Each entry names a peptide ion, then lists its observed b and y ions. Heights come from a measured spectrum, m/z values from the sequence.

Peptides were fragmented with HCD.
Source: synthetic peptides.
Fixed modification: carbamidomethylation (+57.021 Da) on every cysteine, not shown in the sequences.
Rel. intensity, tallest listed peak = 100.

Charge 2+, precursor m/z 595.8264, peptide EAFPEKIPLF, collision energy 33
166.0863/55 (y1+);
201.0870/100 (b2+);
279.1703/16 (y2+);
348.1554/9 (b3+);
376.2231/67 (y3+);
422.2524/86 (y7++);
456.7449/2 (b8++);
489.3072/13 (y4+);
495.7866/15 (y8++);
574.2507/2 (b5+);
617.4021/9 (y5+);
702.3457/5 (b6+);
746.4447/10 (y6+);
815.4298/32 (b7+);
843.4974/54 (y7+);
912.4825/3 (b8+);
990.5659/3 (y8+);
1025.5667/6 (b9+)

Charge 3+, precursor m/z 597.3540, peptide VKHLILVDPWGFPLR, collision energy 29
175.1190/7 (y1+);
228.1707/2 (b2+);
352.7445/4 (b6++);
365.2296/3 (b3+);
385.2558/19 (y3+);
388.2161/3 (y6++);
402.2787/5 (b7++);
436.7425/70 (y7++);
459.7922/19 (b8++);
478.3136/7 (b4+);
494.2560/10 (y8++);
508.3186/6 (b9++);
532.3242/14 (y4+);
589.3456/100 (y5+);
591.3977/13 (b5+);
601.3582/5 (b10++);
629.8690/4 (b11++);
704.4818/11 (b6+);
775.4250/36 (y6+);
803.5502/14 (b7+);
872.4777/39 (y7+);
918.5771/26 (b8+);
987.5047/10 (y8+);
1015.6299/5 (b9+);
1086.5731/2 (y9+)

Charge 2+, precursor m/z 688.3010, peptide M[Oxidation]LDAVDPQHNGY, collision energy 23
182.0812/3 (y1+);
239.1026/3 (y2+);
261.1267/47 (b2+);
353.1456/4 (y3+);
376.1537/38 (b3+);
447.1908/48 (b4+);
490.2045/17 (y4+);
512.2318/2 (b9++);
546.2592/35 (b5+);
597.7640/13 (b11++);
618.2631/3 (y5+);
661.2861/36 (b6+);
715.3158/100 (y6+);
830.3428/81 (y7+);
886.3975/2 (b8+);
929.4112/32 (y8+);
1000.4483/27 (y9+);
1023.4564/4 (b9+);
1115.4752/53 (y10+);
1228.5593/5 (y11+)

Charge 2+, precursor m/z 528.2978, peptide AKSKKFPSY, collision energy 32
182.0812/15 (y1+);
200.1394/34 (b2+);
269.1132/16 (y2+);
287.1714/9 (b3+);
345.7185/4 (b6++);
366.1660/50 (y3+);
394.2449/9 (b7++);
415.2664/6 (b4+);
428.7318/10 (y7++);
437.7609/24 (b8++);
492.7793/29 (y8++);
513.2344/29 (y4+);
543.3613/7 (b5+);
641.3293/21 (y5+);
690.4297/23 (b6+);
769.4243/22 (y6+);
787.4825/3 (b7+);
856.4564/100 (y7+)

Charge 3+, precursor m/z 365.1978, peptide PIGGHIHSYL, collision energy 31
132.1019/100 (y1+);
211.1441/47 (b2+);
231.6266/7 (b5++);
268.1656/6 (b3+);
295.1652/10 (y2+);
325.1870/7 (b4+);
356.6981/95 (b7++);
385.2032/6 (y6++);
400.2141/62 (b8++);
442.2247/7 (y8++);
462.2459/71 (b5+);
519.2562/8 (y4+);
575.3300/47 (b6+);
632.3402/4 (y5+);
712.3889/8 (b7+);
799.4210/6 (b8+);
883.4421/6 (y8+)

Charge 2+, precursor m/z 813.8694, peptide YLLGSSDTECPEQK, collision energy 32
147.1128/11 (y1+);
275.1714/19 (y2+);
277.1547/100 (b2+);
501.2667/80 (y4+);
661.2974/32 (y5+);
675.7957/9 (y12++);
790.3400/13 (y6+);
891.3876/25 (y7+);
1006.4146/18 (y8+);
1093.4467/37 (y9+);
1180.4786/28 (y10+);
1237.5001/94 (y11+);
1350.5842/47 (y12+)

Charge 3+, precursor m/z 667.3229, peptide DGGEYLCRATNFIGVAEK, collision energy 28
147.1128/8 (y1+);
173.0557/11 (b2+);
230.0771/19 (b3+);
347.1925/11 (y3+);
359.1198/21 (b4+);
503.2824/26 (y5+);
522.1830/3 (b5+);
603.3355/10 (y11++);
616.3665/14 (y6+);
683.3508/49 (y12++);
692.8011/2 (b12++);
739.8928/58 (y13++);
763.4349/11 (y7+);
821.4245/100 (y14++);
862.9067/19 (b16++);
877.4778/17 (y8+);
885.9458/21 (y15++);
914.4565/23 (y16++);
978.5255/6 (y9+);
1022.4360/2 (b9+);
1049.5626/6 (y10+)

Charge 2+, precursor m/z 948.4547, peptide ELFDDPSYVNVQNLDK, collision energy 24
147.1128/3 (y1+);
243.1339/26 (b2+);
262.1397/10 (y2+);
375.2238/6 (y3+);
390.2024/7 (b3+);
489.2667/15 (y4+);
505.2293/7 (b4+);
617.3253/19 (y5+);
620.2562/24 (b5+);
638.8303/35 (y11++);
696.3437/10 (y12++);
716.3937/10 (y6+);
717.3090/2 (b6+);
753.8572/1 (y13++);
804.3410/2 (b7+);
827.3914/22 (y14++);
830.4366/42 (y7+);
883.9334/3 (y15++);
929.5051/36 (y8+);
967.4044/8 (b8+);
1066.4728/11 (b9+);
1092.5684/15 (y9+);
1179.6005/13 (y10+);
1276.6532/100 (y11+);
1279.5841/5 (b11+);
1391.6802/22 (y12+);
1407.6427/1 (b12+);
1506.7070/21 (y13+);
1634.7697/2 (b14+);
1653.7755/7 (y14+)

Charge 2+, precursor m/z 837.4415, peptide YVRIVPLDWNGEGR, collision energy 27
175.1190/8 (y1+);
232.1404/22 (y2+);
419.2401/8 (b3+);
631.3926/10 (b5+);
706.3757/3 (y12++);
718.3267/97 (y6+);
750.3857/9 (b13++);
833.3536/2 (y7+);
841.5294/2 (b7+);
956.5564/100 (b8+);
1043.4905/25 (y9+);
1142.5588/8 (y10+);
1255.6429/9 (y11+);
1256.6786/3 (b10+);
1442.7427/10 (b12+);
1499.7642/2 (b13+)

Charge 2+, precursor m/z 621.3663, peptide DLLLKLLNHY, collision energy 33
182.0812/3 (y1+);
229.1183/100 (b2+);
319.1401/34 (y2+);
342.2024/80 (b3+);
394.2267/10 (y6++);
433.1830/25 (y3+);
450.7687/14 (y7++);
455.2864/12 (b4+);
507.3108/30 (y8++);
530.8293/16 (b9++);
546.2671/19 (y4+);
563.8528/12 (y9++);
583.3813/5 (b5+);
659.3511/49 (y5+);
696.4655/21 (b6+);
787.4461/68 (y6+);
809.5495/13 (b7+);
900.5302/53 (y7+);
923.5924/18 (b8+);
1013.6143/20 (y8+);
1060.6514/2 (b9+)

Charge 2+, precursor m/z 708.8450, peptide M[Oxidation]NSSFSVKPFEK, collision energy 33
147.1128/15 (y1+);
262.0856/59 (b2+);
276.1554/16 (y2+);
349.1176/21 (b3+);
423.2238/9 (y3+);
436.1497/4 (b4+);
491.2738/1 (y8++);
520.2766/100 (y4+);
534.7899/2 (y9++);
578.3058/5 (y10++);
583.2181/1 (b5+);
635.3273/2 (y11++);
648.3715/25 (y5+);
670.2501/2 (b6+);
747.4399/7 (y6+);
769.3185/1 (b7+);
834.4720/21 (y7+);
981.5404/14 (y8+);
1068.5724/15 (y9+);
1155.6045/14 (y10+);
1269.6473/3 (y11+)

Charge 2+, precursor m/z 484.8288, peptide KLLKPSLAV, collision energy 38
118.0863/85 (y1+);
189.1234/79 (y2+);
242.1863/61 (b2+);
302.2074/6 (y3+);
355.2704/48 (b3+);
389.2395/3 (y4+);
483.3653/33 (b4+);
486.2922/100 (y5+);
580.4181/3 (b5+);
614.3872/30 (y6+);
667.4501/12 (b6+);
727.4713/24 (y7+);
780.5342/21 (b7+);
840.5553/9 (y8+);
851.5713/15 (b8+)

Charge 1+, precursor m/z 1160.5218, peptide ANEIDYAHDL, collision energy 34
186.0873/28 (b2+);
247.1288/4 (y2+);
315.1299/57 (b3+);
384.1878/100 (y3+);
428.2140/8 (b4+);
455.2249/25 (y4+);
543.2409/14 (b5+);
618.2882/12 (y5+);
706.3043/7 (b6+);
733.3151/9 (y6+);
777.3414/4 (b7+);
846.3992/3 (y7+);
914.4003/6 (b8+);
1029.4272/9 (b9+)